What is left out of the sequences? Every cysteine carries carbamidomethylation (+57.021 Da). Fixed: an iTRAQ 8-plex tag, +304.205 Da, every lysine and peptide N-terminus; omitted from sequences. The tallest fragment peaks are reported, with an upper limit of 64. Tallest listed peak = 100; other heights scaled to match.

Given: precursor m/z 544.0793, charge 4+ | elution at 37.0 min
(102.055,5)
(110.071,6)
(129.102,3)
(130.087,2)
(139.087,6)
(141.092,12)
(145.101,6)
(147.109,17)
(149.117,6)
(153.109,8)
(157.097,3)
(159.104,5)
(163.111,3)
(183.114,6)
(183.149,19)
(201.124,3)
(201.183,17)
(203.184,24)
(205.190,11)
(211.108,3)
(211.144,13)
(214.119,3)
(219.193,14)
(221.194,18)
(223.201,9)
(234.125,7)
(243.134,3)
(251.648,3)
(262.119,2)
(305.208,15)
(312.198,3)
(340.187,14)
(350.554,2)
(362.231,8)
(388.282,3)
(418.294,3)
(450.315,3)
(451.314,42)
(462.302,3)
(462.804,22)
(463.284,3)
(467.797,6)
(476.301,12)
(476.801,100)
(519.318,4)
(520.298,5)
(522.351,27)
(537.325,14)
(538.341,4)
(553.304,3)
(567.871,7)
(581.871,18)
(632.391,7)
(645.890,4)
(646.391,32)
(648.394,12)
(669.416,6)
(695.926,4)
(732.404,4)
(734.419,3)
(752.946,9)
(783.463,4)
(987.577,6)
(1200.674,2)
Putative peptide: GTGKPLEVNFAK
ID confidence: almost certain, 99%
Calculated mass: 2172.3035 Da; Share of listed intensity explained: 51%; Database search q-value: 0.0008; Measured neutral mass: 2172.288 Da; Stretches of unproven order: P5-L6
What each peak is:
  102.06 immonium E
  183.15 internal-PL-28
  211.14 internal-PL
  214.12 internal-VN
  243.13 internal-LE
  305.21 tag ion
  340.19 internal-PLE
  362.23 b1
  451.31 y1
  463.28 b2
  467.80 b4-18(2+)
  476.80 b4(2+)
  520.30 b3
  522.35 y2
  581.87 b6(2+)
  646.39 b7(2+)
  669.42 y3
  695.93 b8(2+)
  752.95 b9(2+)
  783.46 y4

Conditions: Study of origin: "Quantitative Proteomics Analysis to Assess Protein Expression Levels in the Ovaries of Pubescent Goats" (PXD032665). The sample was sourced from Capra hircus. Sample conditions: strain: Anhui white goat; material: ovary; itraq mix: prepubertal and pubertal ovaries. Proteins were subjected to digestion with trypsin. Mass spectrometer used: Q Exactive HF.